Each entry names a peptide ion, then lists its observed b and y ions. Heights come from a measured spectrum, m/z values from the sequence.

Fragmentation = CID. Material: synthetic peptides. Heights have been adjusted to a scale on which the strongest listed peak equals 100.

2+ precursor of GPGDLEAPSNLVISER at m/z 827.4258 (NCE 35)
304.162,1 = y2 | 327.130,8 = b4 | 391.194,9 = y3 | 440.214,6 = b5 | 459.256,1 = y8(2+)
504.278,11 = y4 | 507.783,1 = y9(2+) | 543.301,1 = y10(2+) | 569.257,7 = b6 | 603.346,7 = y5
640.294,18 = b7 | 664.364,1 = y12(2+) | 716.430,3 = y6 | 721.878,1 = y13(2+) | 737.346,1 = b8
750.389,1 = y14(2+) | 798.915,1 = y15(2+) | 830.473,1 = y7 | 917.505,3 = y8 | 938.421,1 = b10
1014.558,100 = y9 | 1051.505,2 = b11 | 1085.595,55 = y10 | 1150.574,4 = b12 | 1214.638,27 = y11
1263.658,7 = b13 | 1327.722,9 = y12 | 1350.690,1 = b14 | 1442.749,1 = y13 | 1479.733,1 = b15
1499.770,1 = y14

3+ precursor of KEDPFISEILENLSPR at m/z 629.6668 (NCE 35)
187.090,1 = b3(2+) | 235.616,1 = b4(2+) | 236.648,1 = y4(2+) | 258.145,1 = b2 | 272.172,31 = y2
293.669,1 = y5(2+) | 309.150,1 = b5(2+) | 358.190,2 = y6(2+) | 359.204,51 = y3 | 365.692,1 = b6(2+)
373.172,1 = b3 | 409.208,1 = b7(2+) | 414.732,3 = y7(2+) | 470.225,1 = b4 | 471.274,3 = y8(2+)
472.288,8 = y4 | 473.729,5 = b8(2+) | 530.271,16 = b9(2+) | 579.312,4 = y10(2+) | 586.331,26 = y5
586.814,26 = b10(2+) | 617.293,4 = b5 | 635.854,1 = y11(2+) | 651.335,12 = b11(2+) | 708.356,18 = b12(2+)
709.388,3 = y12(2+) | 715.373,17 = y6 | 730.377,9 = b6 | 757.914,3 = y13(2+) | 764.898,100 = b13(2+)
808.414,92 = b14(2+) | 815.428,1 = y14(2+) | 817.409,5 = b7 | 828.457,9 = y7 | 856.941,4 = b15(2+)
879.949,3 = y15(2+) | 941.541,1 = y8 | 946.452,9 = b8 | 1059.536,7 = b9 | 1070.584,1 = y9
1157.616,1 = y10 | 1172.620,2 = b10 | 1270.700,1 = y11 | 1301.662,1 = b11 | 1415.705,1 = b12

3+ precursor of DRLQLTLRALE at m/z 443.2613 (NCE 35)
148.060,21 = y1 | 193.113,1 = b3(2+) | 257.143,5 = b4(2+) | 261.145,5 = y2 | 272.135,1 = b2
301.187,3 = y5(2+) | 313.685,13 = b5(2+) | 332.182,4 = y3 | 351.711,15 = y6(2+) | 364.208,39 = b6(2+)
385.219,19 = b3 | 408.253,7 = y7(2+) | 420.751,7 = b7(2+) | 472.282,1 = y8(2+) | 488.283,13 = y4
498.801,7 = b8(2+) | 513.278,31 = b4 | 528.824,2 = y9(2+) | 534.320,20 = b9(2+) | 590.862,100 = b10(2+)
601.367,29 = y5 | 606.875,1 = y10(2+) | 626.362,12 = b5 | 702.414,16 = y6 | 727.410,2 = b6
815.499,3 = y7 | 840.494,1 = b7 | 1067.632,1 = b9

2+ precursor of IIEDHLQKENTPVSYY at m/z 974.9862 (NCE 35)
345.145,3 = y2 | 356.218,2 = b3 | 432.177,4 = y3 | 471.245,4 = b4 | 489.274,1 = b8(2+)
531.245,2 = y4 | 550.767,1 = y9(2+) | 608.304,22 = b5 | 628.298,79 = y5 | 661.341,5 = b11(2+)
671.338,2 = y11(2+) | 709.867,4 = b12(2+) | 721.388,36 = b6 | 729.345,21 = y6 | 739.867,19 = y12(2+)
759.402,68 = b13(2+) | 797.381,20 = y13(2+) | 802.918,49 = b14(2+) | 843.388,18 = y7 | 849.446,60 = b7
861.902,29 = y14(2+) | 884.449,100 = b15(2+) | 918.444,7 = y15(2+) | 977.541,3 = b8 | 1100.526,24 = y9
1106.584,10 = b9 | 1220.627,27 = b10 | 1228.584,19 = y10 | 1321.675,94 = b11 | 1341.668,16 = y11
1418.727,1 = b12 | 1478.727,9 = y12 | 1517.796,14 = b13 | 1593.754,3 = y13 | 1604.828,2 = b14
1722.797,1 = y14

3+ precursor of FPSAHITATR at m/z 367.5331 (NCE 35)
174.106,1 = y3(2+) | 175.119,1 = y1 | 224.629,1 = y4(2+) | 245.128,6 = b2 | 270.632,3 = b5(2+)
276.167,1 = y2 | 281.171,4 = y5(2+) | 327.174,5 = b6(2+) | 332.160,1 = b3 | 347.204,4 = y3
349.701,5 = y6(2+) | 377.698,1 = b7(2+) | 385.219,2 = y7(2+) | 403.198,1 = b4 | 428.735,53 = y8(2+)
448.251,14 = y4 | 477.262,100 = y9(2+) | 540.257,9 = b5 | 561.336,3 = y5 | 653.341,1 = b6
698.394,1 = y6 | 769.432,1 = y7 | 856.464,1 = y8

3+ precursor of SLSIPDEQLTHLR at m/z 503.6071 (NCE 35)
175.119,1 = y1 | 201.123,26 = b2 | 213.135,1 = y3(2+) | 263.658,1 = y4(2+) | 288.155,4 = b3
288.203,4 = y2 | 384.230,5 = y6(2+) | 401.239,4 = b4 | 425.262,1 = y3 | 448.751,4 = y7(2+)
526.310,1 = y4 | 554.791,100 = y9(2+) | 611.333,17 = y10(2+) | 613.319,1 = b6 | 767.452,1 = y6
870.420,1 = b8 | 896.495,1 = y7 | 1108.575,1 = y9

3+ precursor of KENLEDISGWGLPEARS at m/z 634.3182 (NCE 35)
186.598,1 = b3(2+) | 243.140,1 = b4(2+) | 258.145,1 = b2 | 262.151,1 = y2 | 280.145,19 = y5(2+)
307.661,1 = b5(2+) | 333.188,4 = y3 | 336.687,3 = y6(2+) | 365.174,2 = b6(2+) | 365.198,2 = y7(2+)
372.188,1 = b3 | 458.238,6 = y8(2+) | 462.231,4 = y4 | 465.232,1 = b8(2+) | 485.272,3 = b4
486.749,3 = y9(2+) | 493.743,1 = b9(2+) | 530.265,5 = y10(2+) | 559.283,100 = y5 | 586.783,13 = b10(2+)
586.807,13 = y11(2+) | 614.314,4 = b5 | 615.293,30 = b11(2+) | 644.320,1 = y12(2+) | 671.836,67 = b12(2+)
672.367,95 = y6 | 708.841,1 = y13(2+) | 720.362,2 = b13(2+) | 729.341,26 = b6 | 729.389,26 = y7
765.383,1 = y14(2+) | 784.883,3 = b14(2+) | 820.402,5 = b15(2+) | 822.405,2 = y15(2+) | 842.425,13 = b7
886.926,4 = y16(2+) | 898.452,10 = b16(2+) | 915.468,2 = y8 | 929.457,3 = b8 | 972.490,1 = y9
986.479,5 = b9 | 1059.522,1 = y10 | 1172.558,2 = b10 | 1172.606,2 = y11 | 1229.580,3 = b11
1287.633,1 = y12 | 1342.664,6 = b12 | 1416.675,1 = y13 | 1529.759,1 = y14